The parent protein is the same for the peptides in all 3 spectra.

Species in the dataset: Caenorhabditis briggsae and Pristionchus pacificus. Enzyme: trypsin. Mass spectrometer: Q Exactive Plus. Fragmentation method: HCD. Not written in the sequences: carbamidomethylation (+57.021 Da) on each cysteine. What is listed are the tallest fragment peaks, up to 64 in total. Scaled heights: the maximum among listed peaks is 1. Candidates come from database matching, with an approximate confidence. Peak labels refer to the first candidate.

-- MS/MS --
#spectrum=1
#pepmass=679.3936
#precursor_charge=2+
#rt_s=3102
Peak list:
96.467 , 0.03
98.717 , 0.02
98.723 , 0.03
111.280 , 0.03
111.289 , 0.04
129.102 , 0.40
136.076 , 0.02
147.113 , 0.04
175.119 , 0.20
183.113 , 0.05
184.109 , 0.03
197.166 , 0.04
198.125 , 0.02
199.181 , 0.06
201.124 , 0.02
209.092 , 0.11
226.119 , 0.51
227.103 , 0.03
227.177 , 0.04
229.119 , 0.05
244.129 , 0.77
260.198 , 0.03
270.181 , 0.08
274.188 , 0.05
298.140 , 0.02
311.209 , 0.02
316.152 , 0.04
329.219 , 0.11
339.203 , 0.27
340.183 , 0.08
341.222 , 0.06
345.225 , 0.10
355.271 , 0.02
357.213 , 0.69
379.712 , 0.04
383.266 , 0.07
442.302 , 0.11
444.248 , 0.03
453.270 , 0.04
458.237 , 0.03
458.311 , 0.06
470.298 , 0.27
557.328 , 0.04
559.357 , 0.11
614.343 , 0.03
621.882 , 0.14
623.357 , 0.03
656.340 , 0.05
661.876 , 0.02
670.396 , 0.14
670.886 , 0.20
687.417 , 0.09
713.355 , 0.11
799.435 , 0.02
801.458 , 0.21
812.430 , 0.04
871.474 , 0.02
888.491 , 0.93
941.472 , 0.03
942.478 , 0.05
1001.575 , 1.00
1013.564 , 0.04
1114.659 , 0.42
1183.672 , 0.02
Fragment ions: 175.12: y1 +R | 274.19: y2 +V | 345.23: y3 +A | 458.31: y4 +L | 559.36: y5 +T | 687.42: y6 +Q | 801.46: y7 +N | 888.49: y8 +S | 1001.58: y9 +I | 1114.66: y10 +I | 621.88: y11 2+ +K | 244.13: b2 +DK | 357.21: b3 +I | 470.30: b4 +I | 557.33: b5 +S | 799.44: b7 +NQ | 1013.56: b9 +TL | 1183.67: b11 +AV | 226.12: b2-H2O | 227.10: b2-NH3 | 339.20: b3-H2O | 453.27: b4-NH3 | 329.22: a3 | 442.30: a4 | 670.40: precursor-H2O 2+ | 670.89: precursor-NH3 2+ | 183.11: IS-H2O internal | 199.18: II-CO internal | 201.12: IS internal | 227.18: II internal | 355.27: KII internal
Peptide: DKIISNQTLAVR
Probability: 0.99

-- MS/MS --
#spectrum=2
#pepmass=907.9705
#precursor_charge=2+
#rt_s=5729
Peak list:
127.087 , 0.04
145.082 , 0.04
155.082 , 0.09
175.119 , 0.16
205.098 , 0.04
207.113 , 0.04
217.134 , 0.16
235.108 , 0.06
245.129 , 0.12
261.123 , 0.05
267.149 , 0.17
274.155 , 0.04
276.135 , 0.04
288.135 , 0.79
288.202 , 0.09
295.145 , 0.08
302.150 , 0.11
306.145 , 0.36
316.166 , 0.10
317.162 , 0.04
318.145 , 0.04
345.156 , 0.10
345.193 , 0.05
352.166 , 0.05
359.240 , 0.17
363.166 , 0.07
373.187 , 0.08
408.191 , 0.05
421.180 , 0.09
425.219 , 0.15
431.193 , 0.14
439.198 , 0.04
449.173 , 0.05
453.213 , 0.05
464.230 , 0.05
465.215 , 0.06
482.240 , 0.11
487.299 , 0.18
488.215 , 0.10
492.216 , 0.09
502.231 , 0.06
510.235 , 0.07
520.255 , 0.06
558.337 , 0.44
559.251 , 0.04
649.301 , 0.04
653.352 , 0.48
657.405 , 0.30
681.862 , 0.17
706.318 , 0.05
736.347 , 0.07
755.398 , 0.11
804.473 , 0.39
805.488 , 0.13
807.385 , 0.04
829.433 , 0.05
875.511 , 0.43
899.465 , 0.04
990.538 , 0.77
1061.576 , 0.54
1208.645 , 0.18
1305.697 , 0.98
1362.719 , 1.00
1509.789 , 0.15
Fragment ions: 175.12: y1 +R | 288.20: y2 +L | 359.24: y3 +A | 487.30: y4 +Q | 558.34: y5 +A | 657.41: y6 +V | 804.47: y7 +F | 875.51: y8 +A | 990.54: y9 +D | 1061.58: y10 +A | 1208.65: y11 +F | 1305.70: y12 +P | 653.35: y12 2+ | 1362.72: y13 +G | 681.86: y13 2+ | 1509.79: y14 +F | 755.40: y14 2+ | 306.15: b3 +ASF | 453.21: b4 +F | 510.24: b5 +G | 288.14: b3-H2O | 736.35: b7-H2O | 807.39: b8-H2O | 425.22: a4 | 482.24: a5 | 127.09: GP-CO internal | 155.08: GP internal | 205.10: FG internal | 207.11: SF-CO internal | 217.13: PF-CO internal | 235.11: SF internal | 245.13: PF internal | 267.15: FF-CO internal | 295.15: FF internal | 302.15: FGP internal | 316.17: PFA internal | 352.17: FFG internal | 373.19: GPFA internal | 431.19: PFAD internal | 439.20: SFFG internal | 502.23: PFADA internal | 649.30: PFADAF internal
Peptide: ASFFGPFADAFVAQALR
Probability: 0.99

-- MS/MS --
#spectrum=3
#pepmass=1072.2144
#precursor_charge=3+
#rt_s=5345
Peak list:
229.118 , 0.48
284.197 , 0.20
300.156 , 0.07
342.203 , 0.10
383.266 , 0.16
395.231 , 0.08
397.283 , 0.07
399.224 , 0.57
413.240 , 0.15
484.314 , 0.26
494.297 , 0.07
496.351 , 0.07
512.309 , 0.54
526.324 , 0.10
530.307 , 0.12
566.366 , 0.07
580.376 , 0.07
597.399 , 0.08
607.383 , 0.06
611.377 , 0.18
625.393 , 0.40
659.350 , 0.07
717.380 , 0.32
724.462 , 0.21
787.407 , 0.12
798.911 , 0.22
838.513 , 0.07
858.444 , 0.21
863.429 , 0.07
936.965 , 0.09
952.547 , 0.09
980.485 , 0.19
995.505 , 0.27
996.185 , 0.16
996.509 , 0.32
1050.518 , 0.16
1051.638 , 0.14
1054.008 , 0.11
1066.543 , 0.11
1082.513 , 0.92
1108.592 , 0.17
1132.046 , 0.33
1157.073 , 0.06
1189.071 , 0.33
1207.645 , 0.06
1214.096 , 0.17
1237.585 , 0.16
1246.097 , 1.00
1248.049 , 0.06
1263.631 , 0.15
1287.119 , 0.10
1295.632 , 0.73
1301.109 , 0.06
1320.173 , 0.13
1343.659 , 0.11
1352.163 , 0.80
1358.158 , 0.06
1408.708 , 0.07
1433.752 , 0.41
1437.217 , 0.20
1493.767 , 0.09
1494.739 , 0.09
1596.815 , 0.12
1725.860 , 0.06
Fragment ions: 530.31: y5 | 659.35: y6 +E | 787.41: y7 +Q | 858.44: y8 +A | 995.51: y9 +H | 1108.59: y10 +L | 1207.65: y11 +V | 1433.75: y13 +PE | 717.38: y13 2+ | 1596.82: y14 +Y | 798.91: y14 2+ | 1725.86: y15 +E | 863.43: y15 2+ | 936.97: y16 2+ +F | 980.49: y17 2+ +S | 1054.01: y18 2+ +M[Oxidation] | 1082.51: y19 2+ +G | 1132.05: y20 2+ +V | 1189.07: y21 2+ +N | 1246.10: y22 2+ +N | 1295.63: y23 2+ +V | 1352.16: y24 2+ +L | 1408.71: y25 2+ +I | 1437.22: y26 2+ +G | 1493.77: y27 2+ +I | 229.12: b2 +VE | 342.20: b3 +I | 399.22: b4 +G | 512.31: b5 +I | 625.39: b6 +L | 724.46: b7 +V | 838.51: b8 +N | 952.55: b9 +N | 1050.52: y19-CH4SO 2+ | 1157.07: y21-CH4SO 2+ | 1214.10: y22-CH4SO 2+ | 1237.59: y22-NH3 2+ | 1263.63: y23-CH4SO 2+ | 1287.12: y23-NH3 2+ | 1320.17: y24-CH4SO 2+ | 1343.66: y24-NH3 2+ | 494.30: b5-H2O | 607.38: b6-H2O | 484.31: a5 | 597.40: a6 | 1066.54: precursor-NH3 3+ | 284.20: IGI internal | 300.16: EIG internal | 383.27: GILV internal | 397.28: IGIL internal | 413.24: EIGI internal | 996.51: y9 isotope
Peptide: VEIGILVNNVGM[Oxidation]SFEYPEVLHAQEGGLQR
Probability: 0.99

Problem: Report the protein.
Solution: Let-767 protein (WBGene00275219, A0A2A6BPF0, Pristionchus pacificus).

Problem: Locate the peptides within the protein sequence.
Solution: VEIGILVNNVGMSFEYPEVLHAQEGGLQR (125-153), ASFFGPFADAFVAQALR (245-261), DKIISNQTLAVR (291-302).

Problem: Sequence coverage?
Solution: 58 of 313 amino acid residues (19%).